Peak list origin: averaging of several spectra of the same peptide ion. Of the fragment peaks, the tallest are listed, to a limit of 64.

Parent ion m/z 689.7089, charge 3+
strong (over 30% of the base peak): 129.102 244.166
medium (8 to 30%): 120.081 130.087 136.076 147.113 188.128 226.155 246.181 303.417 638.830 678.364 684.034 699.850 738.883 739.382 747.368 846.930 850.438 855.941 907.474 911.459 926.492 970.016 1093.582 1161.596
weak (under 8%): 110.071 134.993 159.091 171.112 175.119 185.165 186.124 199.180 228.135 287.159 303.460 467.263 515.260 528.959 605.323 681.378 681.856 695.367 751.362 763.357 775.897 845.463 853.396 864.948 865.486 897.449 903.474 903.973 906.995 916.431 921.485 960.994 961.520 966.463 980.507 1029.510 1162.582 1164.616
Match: KSYGDRLLIDDLSFSIPK 99%
Formula: C94H151N23O29
Intensity explained: 60%
Bond coverage: 10 of 17
Source protein: Energy-dependent translational throttle protein EttA (ettA, P0A9W3)
Location: 331-348
Organism: Escherichia coli
Labelled peaks: [(147.113, "y1"), (244.166, "y2"), (678.364, "y6"), (926.492, "y16++"), (970.016, "y17++"), (467.263, "b8++"), (1161.596, "b10"), (638.830, "b11++"), (695.367, "b12++"), (738.883, "b13++"), (855.941, "b15++"), (960.994, "b17++"), (129.102, "y1-H2O"), (130.087, "y1-NH3"), (226.155, "y2-H2O"), (961.520, "y17-NH3++"), (846.930, "b15-H2O++"), (903.474, "b16-H2O++"), (903.973, "b16-NH3++"), (684.034, "prec-NH3+++"), (120.081, "immonium F"), (136.076, "immonium Y"), (739.382, "b13++ isotope"), (1162.582, "b10 isotope")]

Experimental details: The biological source of the sample is Escherichia coli. Ions fragmented via HCD.